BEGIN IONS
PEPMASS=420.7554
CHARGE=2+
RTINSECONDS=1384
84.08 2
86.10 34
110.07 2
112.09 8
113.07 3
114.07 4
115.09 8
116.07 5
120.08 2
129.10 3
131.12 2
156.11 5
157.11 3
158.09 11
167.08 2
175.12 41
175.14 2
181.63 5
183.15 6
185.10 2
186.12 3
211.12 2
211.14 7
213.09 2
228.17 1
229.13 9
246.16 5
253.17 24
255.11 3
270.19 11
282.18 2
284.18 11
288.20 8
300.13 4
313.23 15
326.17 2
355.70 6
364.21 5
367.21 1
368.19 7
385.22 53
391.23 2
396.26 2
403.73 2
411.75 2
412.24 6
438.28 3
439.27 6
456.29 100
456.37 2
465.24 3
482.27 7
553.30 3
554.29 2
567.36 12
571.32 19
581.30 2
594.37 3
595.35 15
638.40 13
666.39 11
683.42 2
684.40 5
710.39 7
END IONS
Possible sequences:
1. LRDPIAR (50%)
2. IRDPLAR (50%)
These differ only by I and L, which have the same mass.
Identified fragments (top candidate):
  86.10 immonium L/I
  112.09 immonium R-NH3
  157.11 y1-H2O
  158.09 y1-NH3
  175.12 y1
  183.15 internal-PI-CO
  211.14 internal-PI
  213.09 internal-DP
  229.13 y2-NH3
  246.16 y2
  253.17 b2-NH3
  270.19 b2
  282.18 internal-PIA
  326.17 internal-DPI
  355.70 y6-NH3^2+
  364.21 y6^2+
  367.21 b3-H2O
  368.19 b3-NH3
  385.22 b3
  411.75 precursor-H2O^2+
  412.24 precursor-NH3^2+
  438.28 y4-H2O
  439.27 y4-NH3
  456.29 y4
  465.24 b4-NH3
  482.27 b4
  553.30 y5-H2O
  554.29 y5-NH3
  567.36 a5
  571.32 y5
  595.35 b5
  638.40 a6
  666.39 b6
  710.39 y6-NH3

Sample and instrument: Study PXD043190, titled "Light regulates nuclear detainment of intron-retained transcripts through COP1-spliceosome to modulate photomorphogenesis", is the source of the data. Material from Arabidopsis thaliana was analysed. Conditions of this sample: genotype: DCS1 overexpression (YFP tag); treatment: immunoprecipitation bait DCS1 (YFP tag). Enzyme: trypsin. Note that the data were acquired on Orbitrap Fusion with HCD fragmentation.